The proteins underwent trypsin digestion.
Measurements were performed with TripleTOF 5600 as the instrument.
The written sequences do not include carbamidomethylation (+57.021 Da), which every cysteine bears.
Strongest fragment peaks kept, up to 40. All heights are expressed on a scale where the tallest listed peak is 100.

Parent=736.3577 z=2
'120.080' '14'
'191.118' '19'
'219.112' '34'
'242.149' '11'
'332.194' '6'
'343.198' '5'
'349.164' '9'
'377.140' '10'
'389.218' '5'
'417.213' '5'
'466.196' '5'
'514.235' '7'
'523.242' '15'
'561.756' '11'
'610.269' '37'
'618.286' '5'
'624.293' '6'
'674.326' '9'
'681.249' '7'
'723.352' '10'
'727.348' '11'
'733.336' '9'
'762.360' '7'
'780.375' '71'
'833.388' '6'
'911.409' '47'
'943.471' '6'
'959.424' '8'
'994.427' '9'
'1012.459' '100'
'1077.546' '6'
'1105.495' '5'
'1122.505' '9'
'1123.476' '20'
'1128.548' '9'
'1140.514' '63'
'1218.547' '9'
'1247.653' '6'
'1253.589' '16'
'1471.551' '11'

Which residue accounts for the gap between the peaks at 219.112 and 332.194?
Subtraction gives 113.082, which matches the residue mass of leucine or isoleucine (L/I) (113.084).

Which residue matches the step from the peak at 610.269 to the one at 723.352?
The gap is 113.083, which matches leucine or isoleucine (L/I), residue mass 113.084.

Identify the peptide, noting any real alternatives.
AFIQTMGISSSSDK
Confidence: almost certain

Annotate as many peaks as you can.
120.08: F immonium; 191.12: a2; 219.11: b2; 242.15: IQ internal; 332.19: b3; 343.20: IQT internal; 389.22: FIQ internal; 523.24: y5; 561.76: y11-H2O 2+; 610.27: y6; 674.33: b6-H2O; 723.35: y7; 727.35: precursor-H2O 2+; 762.36: y8-H2O; 780.38: y8; 911.41: y9; 1012.46: y10; 1122.51: y11-H2O; 1123.48: y11-NH3; 1140.51: y11; 1253.59: y12

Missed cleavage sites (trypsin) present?
There are none.